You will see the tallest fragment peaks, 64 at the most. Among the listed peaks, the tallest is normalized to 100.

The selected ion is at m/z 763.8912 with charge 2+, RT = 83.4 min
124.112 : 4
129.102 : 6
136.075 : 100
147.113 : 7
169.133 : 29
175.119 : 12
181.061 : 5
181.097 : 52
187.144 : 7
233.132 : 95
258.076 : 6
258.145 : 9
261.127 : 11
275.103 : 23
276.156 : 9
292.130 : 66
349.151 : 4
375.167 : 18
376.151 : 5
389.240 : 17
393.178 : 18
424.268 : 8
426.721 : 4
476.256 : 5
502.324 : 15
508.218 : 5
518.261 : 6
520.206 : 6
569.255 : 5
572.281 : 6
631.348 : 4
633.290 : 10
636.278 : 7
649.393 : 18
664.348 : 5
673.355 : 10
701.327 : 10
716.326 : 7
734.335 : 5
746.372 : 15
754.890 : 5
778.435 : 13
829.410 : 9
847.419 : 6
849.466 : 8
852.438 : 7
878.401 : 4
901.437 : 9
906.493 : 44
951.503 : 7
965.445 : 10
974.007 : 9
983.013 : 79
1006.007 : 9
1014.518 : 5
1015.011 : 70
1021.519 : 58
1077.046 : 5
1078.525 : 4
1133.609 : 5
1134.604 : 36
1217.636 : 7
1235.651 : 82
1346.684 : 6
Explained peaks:
129.102	y1-H2O+
136.075	imm Y
147.113	y1+
258.145	y2-H2O+
275.103	b2-NH3+
276.156	y2+
292.130	b2+
375.167	b3-H2O+
376.151	b3-NH3+
389.240	y3+
393.178	b3+
502.324	y4+
649.393	y5+
673.355	y12-H2O++
754.890	precursor-H2O++
778.435	y6+
849.466	y7+
906.493	y8+
1021.519	y9+
1134.604	y10+
1217.636	y11-H2O+
1235.651	y11+
1346.684	y12-NH3+
Best hit: YQTLN[Deamidated]GAEFLLEK
Conf.: 99%
Modified residues: deamidation on N5
Precursor mass error: +0.9 ppm
Explained intensity: 50%
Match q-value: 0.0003
Protein: Protein RETICULATA-RELATED 3 (KIW84_033874, A0A9D4XWY1)
Order taken from the database: Y1-Q2

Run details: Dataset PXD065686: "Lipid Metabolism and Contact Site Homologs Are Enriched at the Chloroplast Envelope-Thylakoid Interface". The sample was obtained from Lathyrus oleraceus. The study asks how lipids move from the chloroplast envelope to the thylakoid membrane, testing for direct membrane contacts. Pea chloroplast membranes were split into inner envelope and thylakoid fractions and then separated on continuous sucrose gradients. Serial gradient fractions were profiled by proteomics to find proteins enriched in an intermediate-density membrane population. The sample: material: chloroplast membrane fraction; extract: sucrose gradient membrane fraction, in-gel tryptic digest. The digesting enzyme was trypsin. Measured on Orbitrap Eclipse.